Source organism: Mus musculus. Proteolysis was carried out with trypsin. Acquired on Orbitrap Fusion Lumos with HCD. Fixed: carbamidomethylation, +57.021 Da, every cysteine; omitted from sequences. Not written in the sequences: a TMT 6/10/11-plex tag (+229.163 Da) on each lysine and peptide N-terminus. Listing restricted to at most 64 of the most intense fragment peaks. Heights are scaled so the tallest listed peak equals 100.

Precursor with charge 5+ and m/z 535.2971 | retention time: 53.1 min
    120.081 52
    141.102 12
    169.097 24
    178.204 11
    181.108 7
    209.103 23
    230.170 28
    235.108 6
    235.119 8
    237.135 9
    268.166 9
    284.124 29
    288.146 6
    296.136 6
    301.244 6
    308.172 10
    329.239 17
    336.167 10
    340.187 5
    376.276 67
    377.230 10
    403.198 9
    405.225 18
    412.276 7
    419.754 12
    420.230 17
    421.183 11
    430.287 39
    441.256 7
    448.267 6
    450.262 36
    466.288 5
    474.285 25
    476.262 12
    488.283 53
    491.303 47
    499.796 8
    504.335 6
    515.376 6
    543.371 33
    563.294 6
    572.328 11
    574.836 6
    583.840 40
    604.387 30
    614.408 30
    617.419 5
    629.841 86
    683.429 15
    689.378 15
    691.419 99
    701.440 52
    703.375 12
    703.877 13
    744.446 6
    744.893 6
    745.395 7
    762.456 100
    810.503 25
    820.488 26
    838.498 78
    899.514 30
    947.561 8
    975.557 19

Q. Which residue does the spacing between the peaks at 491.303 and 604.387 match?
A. A gap of 113.084 fits leucine or isoleucine (L/I), residue mass 113.084.

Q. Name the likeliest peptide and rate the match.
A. VTLASHHPADFTPAVHASLDK
ID confidence: 99%

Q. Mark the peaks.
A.
  120.081 Imm-F
  141.102 internal-PA-28
  169.097 internal-PA
  181.108 internal-HA-28
  209.103 internal-HA
  230.170 cleaved tag
  235.119 internal-HP
  237.135 internal-VH
  268.166 internal-PAV
  284.124 internal-PAD
  296.136 internal-ASH
  301.244 a1
  308.172 internal-AVH
  329.239 b1
  376.276 y1
  405.225 internal-PAVH
  412.276 b2-18
  419.754 b6(2+)
  420.230 b10(3+)
  421.183 internal-HPAD
  430.287 b2
  441.256 y6-18(2+)
  450.262 y6(2+)
  476.262 internal-PAVHA
  488.283 b7(2+)
  491.303 y2
  499.796 y7(2+)
  515.376 a3
  543.371 b3
  563.294 internal-PAVHAS
  572.328 b9(2+)
  574.836 y9-18(2+)
  583.840 y9(2+)
  604.387 y3
  614.408 b4
  629.841 b10(2+)
  683.429 b5-18
  691.419 y4
  701.440 b5
  703.375 b11(2+)
  703.877 b11(2+) iso1
  744.446 y5-18
  744.893 b12-18(2+)
  745.395 b12-18(2+) iso1
  762.456 y5
  810.503 a6
  820.488 b6-18
  838.498 b6
  899.514 y6
  947.561 a7
  975.557 b7

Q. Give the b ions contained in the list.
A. b1, b2, b3, b4, b5, b6, b7, b9, b10 and b11.

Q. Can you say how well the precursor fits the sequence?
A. The calculated m/z comes out at 535.2970, for an error of +0.1 ppm.

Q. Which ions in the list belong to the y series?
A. y1, y2, y3, y4, y5, y6, y7 and y9.